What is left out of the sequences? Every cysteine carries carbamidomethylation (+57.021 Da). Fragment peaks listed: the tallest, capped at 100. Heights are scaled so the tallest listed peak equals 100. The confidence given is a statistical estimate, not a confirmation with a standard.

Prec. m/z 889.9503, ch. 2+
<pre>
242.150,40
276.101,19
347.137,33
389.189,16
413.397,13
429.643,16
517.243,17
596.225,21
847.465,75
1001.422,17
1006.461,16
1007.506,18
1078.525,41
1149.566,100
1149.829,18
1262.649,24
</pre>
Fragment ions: 847.465 -> y7, 1007.506 -> y8, 1078.525 -> y9, 1149.566 -> y10, 1262.649 -> y11, 242.150 -> b3, 389.189 -> b4, 517.243 -> b5, 276.101 -> internal-M[Oxidation]Q, 347.137 -> internal-AM[Oxidation]Q
Peptide call: GIAM[Oxidation]QIAACPNVQYVK - 0.90
Molecular formula: C77H127N21O23S2
Calculated monoisotopic mass: 1777.8855 Da
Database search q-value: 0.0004
Source protein: Elongation factor Ts (tsf, B1XQQ0)
Residues: 97-112
Residues the ladder does not order: G1-A3, P10-K16

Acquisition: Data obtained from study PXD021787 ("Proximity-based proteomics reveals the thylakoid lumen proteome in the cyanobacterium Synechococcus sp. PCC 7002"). The study covers Synechococcus sp. and Picosynechococcus sp. PCC 7002. The sample: strain: PCC 7002; material: cells; medium: A+ medium, 37 °C, continuous light; treatment: biotin-phenol 2.5 mM 30 min then H2O2 10 mM 1 min (APEX2 labelling); extract: streptavidin enrichment of biotinylated proteins, on-bead trypsin digest. Proteins were proteolysed with trypsin. These spectra were measured on Q Exactive HF-X. The peak lists were processed by MaxQuant, which moves fragments of known charge to their 1+ m/z.